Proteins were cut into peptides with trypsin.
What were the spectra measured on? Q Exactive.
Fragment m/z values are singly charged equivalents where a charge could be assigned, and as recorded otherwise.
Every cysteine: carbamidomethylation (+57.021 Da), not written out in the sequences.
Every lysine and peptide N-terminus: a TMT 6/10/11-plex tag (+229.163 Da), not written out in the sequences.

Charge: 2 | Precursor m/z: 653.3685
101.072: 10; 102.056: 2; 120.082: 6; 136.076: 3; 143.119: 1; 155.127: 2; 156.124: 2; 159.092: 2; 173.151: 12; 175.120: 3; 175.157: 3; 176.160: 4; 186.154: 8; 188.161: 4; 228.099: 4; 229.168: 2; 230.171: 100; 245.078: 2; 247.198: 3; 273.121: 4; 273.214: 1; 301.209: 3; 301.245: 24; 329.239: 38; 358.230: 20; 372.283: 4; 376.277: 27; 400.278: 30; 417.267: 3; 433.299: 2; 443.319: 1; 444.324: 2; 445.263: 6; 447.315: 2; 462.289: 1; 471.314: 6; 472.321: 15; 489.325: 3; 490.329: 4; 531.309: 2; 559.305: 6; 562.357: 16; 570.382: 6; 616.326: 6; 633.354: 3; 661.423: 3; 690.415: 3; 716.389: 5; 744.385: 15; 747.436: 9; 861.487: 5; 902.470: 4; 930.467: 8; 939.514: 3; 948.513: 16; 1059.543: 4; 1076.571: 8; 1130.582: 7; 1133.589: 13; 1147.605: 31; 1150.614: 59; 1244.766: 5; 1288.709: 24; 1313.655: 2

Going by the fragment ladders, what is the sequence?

At charge 2+, a precursor m/z of 653.3685 gives a neutral mass of 1304.722 Da.

y series, C-terminal residue first, counted from water plus a proton (19.018):
y1 376.277: +357.259 = K(+229.16)
y2 562.357: +186.080 = W
y3 690.415: +128.058 = Q
y4 747.436: +57.021 = G
y5 861.487: +114.051 = N
y6 948.513: +87.026 = S
From the last y ion to the whole peptide (MH+): 357.22 = Q with the terminal +229.16

b-ion ladder, read starting at the N-terminus, from a single proton (1.007):
b1 358.230: +357.223 = Q with the terminal +229.16
b2 445.263: +87.033 = S
b3 559.305: +114.042 = N
b4 616.326: +57.021 = G
b5 744.385: +128.059 = Q
b6 930.467: +186.082 = W
Taking water and the last b ion from MH+ leaves 357.25 = K(+229.16)

Spectrum assigned to QSNGQWK (calc. 1304.724 Da).

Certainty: high, 99%
Annotated peaks: [(101.072, "Q immonium"), (159.092, "W immonium"), (230.171, "intact tag"), (358.230, "b1+"), (376.277, "y1+"), (417.267, "a2+"), (445.263, "b2+"), (531.309, "a3+"), (559.305, "b3+"), (562.357, "y2+"), (616.326, "b4+"), (690.415, "y3+"), (716.389, "a5+"), (744.385, "b5+"), (747.436, "y4+"), (861.487, "y5+"), (902.470, "a6+"), (930.467, "b6+"), (948.513, "y6+")]